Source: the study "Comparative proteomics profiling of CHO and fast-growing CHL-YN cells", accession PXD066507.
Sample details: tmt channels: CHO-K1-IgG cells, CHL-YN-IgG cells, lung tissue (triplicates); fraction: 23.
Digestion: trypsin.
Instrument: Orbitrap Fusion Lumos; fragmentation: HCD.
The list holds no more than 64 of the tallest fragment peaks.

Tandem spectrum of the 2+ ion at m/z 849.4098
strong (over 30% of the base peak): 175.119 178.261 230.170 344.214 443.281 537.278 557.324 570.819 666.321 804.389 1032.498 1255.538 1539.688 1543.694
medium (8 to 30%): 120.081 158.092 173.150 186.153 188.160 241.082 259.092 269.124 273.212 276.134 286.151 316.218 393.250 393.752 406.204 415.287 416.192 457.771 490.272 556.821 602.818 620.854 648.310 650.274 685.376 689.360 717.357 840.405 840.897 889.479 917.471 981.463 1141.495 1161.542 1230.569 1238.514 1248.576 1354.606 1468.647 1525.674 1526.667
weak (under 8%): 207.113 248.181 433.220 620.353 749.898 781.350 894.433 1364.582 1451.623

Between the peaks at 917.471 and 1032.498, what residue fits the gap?
With a residue mass of 115.027, aspartate (D) matches the gap of 115.027.

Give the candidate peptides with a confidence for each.
[TMT6plex]-NVNC[Carbamidomethyl]SIDESFQR - 0.99

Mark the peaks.
666.321 y5, 230.170 intact tag, 344.214 b1, 175.119 y1, 1032.498 b7, 537.278 y4, 1255.538 y10, 443.281 b2, 557.324 b3, 804.389 b5, 415.287 a2, 1354.606 y11, 120.081 imm F, 286.151 y2-17, 717.357 b4, 840.897 precursor-17^2, 316.218 a1, 917.471 b6, 981.463 y8, 1141.495 y9, 1161.542 b8, 689.360 a4, 840.405 precursor-18^2, 1248.576 b9, 1230.569 b9-18, 158.092 y1-17, 648.310 y5-18, 276.134 int FQ, 889.479 a6, 1238.514 y10-17, 781.350 y6, 894.433 y7, 433.220 y3-17

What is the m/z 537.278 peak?
The identity of the m/z 537.278 peak is y4: the last 4 residues (SFQR), charge 1+.

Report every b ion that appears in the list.
b1, b2, b3, b4, b5, b6, b7, b8 and b9.

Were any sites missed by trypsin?
No missed sites.

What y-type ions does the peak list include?
y1, y4, y5, y6, y7, y8, y9, y10 and y11.